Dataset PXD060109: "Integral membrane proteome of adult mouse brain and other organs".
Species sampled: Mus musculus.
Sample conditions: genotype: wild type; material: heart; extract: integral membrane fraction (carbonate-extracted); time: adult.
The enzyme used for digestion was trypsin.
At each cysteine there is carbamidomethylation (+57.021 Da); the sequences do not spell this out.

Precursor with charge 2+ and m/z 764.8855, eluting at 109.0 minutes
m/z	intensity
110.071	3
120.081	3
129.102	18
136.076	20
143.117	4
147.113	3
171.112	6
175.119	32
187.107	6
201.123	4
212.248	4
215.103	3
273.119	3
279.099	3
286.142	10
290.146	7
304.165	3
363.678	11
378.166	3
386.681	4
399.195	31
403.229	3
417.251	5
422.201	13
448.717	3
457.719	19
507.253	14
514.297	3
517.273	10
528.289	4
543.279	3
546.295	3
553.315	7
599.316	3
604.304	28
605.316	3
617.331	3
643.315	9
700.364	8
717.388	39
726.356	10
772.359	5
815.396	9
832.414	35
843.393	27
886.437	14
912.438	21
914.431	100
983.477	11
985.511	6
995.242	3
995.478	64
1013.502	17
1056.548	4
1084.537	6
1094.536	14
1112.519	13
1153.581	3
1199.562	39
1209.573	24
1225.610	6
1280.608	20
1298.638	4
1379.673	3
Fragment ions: 175.119: y1 | 514.297: y4 | 700.364: y6 | 815.396: y7 | 912.438: y8 | 983.477: y9 | 1112.519: y10 | 1225.610: y11 | 304.165: b2 | 417.251: b3 | 546.295: b4 | 617.331: b5 | 399.195: y7-H2O++ | 604.304: y11-H2O++ | 528.289: b4-H2O | 599.316: b5-H2O | 120.081: imm(F)
Rank 1: [Formyl]-FKLEAPDADELPR (uncertain, 45%) / FK[Formyl]LEAPDADELPR (outside chance, 30%)